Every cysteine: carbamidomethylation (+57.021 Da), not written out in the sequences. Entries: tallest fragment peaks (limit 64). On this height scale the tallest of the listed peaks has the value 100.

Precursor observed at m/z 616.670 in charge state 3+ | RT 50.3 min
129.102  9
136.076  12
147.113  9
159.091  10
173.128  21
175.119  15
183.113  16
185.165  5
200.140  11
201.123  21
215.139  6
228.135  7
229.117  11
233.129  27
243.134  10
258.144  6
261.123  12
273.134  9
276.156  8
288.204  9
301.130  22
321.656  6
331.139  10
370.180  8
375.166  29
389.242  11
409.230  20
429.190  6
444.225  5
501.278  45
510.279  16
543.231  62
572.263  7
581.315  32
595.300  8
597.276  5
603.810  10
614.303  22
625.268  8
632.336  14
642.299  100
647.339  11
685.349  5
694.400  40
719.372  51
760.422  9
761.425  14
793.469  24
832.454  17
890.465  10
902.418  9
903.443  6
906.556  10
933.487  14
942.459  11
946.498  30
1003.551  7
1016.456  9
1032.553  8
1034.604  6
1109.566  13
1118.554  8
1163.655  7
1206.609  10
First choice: LSAGENIEQIVLATPHR
How sure: near certain
Lower-ranked matches: -
PTMs: none
Chemical formula: C80H134N24O26
Intensity explained: 26%
Measured neutral mass: 1846.988 Da
Peaks accounted for: 173.128 (a2) | 175.119 (y1) | 183.113 (b2-H2O) | 201.123 (b2) | 409.230 (y3) | 510.279 (y4) | 572.263 (b6) | 581.315 (y5) | 685.349 (b7) | 694.400 (y6) | 760.422 (y13(2+)) | 793.469 (y7) | 906.556 (y8) | 942.459 (b9) | 1034.604 (y9) | 1163.655 (y10)

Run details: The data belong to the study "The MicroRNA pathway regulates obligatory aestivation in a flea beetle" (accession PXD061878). Organism of origin: Psylliodes chrysocephalus. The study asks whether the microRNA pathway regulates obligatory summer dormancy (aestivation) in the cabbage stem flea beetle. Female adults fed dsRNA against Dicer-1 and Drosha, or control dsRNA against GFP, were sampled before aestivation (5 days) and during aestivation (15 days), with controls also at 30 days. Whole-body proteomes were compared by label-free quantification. Experimental condition: material: whole body, adult females (pool of 4). Protease for the digest: trypsin. The fragmentation method was HCD, and the measurements were made on Q Exactive.